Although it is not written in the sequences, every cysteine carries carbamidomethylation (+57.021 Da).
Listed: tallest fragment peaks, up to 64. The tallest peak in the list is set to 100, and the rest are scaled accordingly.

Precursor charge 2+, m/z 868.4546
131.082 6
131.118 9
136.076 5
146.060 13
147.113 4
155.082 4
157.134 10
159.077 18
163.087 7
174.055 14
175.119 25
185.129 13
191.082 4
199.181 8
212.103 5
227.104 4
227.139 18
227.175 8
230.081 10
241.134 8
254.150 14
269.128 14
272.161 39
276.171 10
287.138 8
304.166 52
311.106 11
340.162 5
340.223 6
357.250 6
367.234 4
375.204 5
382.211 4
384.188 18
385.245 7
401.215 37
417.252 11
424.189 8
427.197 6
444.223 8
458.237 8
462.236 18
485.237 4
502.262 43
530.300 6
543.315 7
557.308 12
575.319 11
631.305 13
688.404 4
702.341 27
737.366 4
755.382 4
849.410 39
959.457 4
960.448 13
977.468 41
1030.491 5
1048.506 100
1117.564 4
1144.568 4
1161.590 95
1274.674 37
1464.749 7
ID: SALW(+3.99)LLAQFAETPER
Match confidence: probable
PTMs: oxidation to kynurenine on W4
Calculated monoisotopic mass: 1734.8941 Da
Precursor error: +0.3 ppm
Share of listed intensity explained: 78%
Cleavages seen: 13 of 14
Measured neutral mass: 1734.895 Da
Residues the ladder does not order: S1-A2
Peak assignments:
m/z 1048.506: y9+
m/z 1161.590: y10+
m/z 304.166: y2+
m/z 502.262: y4+
m/z 977.468: y8+
m/z 272.161: b3+
m/z 849.410: y7+
m/z 401.215: y3+
m/z 1274.674: y11+
m/z 702.341: y6+
m/z 175.119: y1+
m/z 159.077: b2+
m/z 462.236: b4+
m/z 384.188: y3-NH3+
m/z 254.150: b3-H2O+
m/z 960.448: y8-NH3+
m/z 631.305: y5+
m/z 185.129: int(AL)
m/z 557.308: b5-H2O+
m/z 417.252: int(LW(+3.99)L)
m/z 575.319: b5+
m/z 157.134: int(AL-CO)
m/z 444.223: b4-H2O+
m/z 287.138: y2-NH3+
m/z 199.181: int(LL-CO)
m/z 227.175: int(LL)
m/z 1464.749: y12+
m/z 131.082: a2+
m/z 375.204: int(ALW(+3.99))
m/z 1030.491: y9-H2O+
m/z 959.457: y8-H2O+
m/z 227.104: int(PE)
m/z 485.237: y4-NH3+
m/z 688.404: b6+
m/z 1144.568: y10-NH3+

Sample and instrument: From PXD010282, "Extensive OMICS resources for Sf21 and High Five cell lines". The study's record names Spodoptera frugiperda and Trichoplusia ni. Sample conditions: strain: Sf21; material: cells; extract: tryptic peptides, high pH reversed-phase prefractionated; method: MaxQuant Andromeda peak list, HCD FTMS. enzyme=trypsin. Peaks come from MaxQuant's processed lists, in which most multiply charged fragments are given as 1+.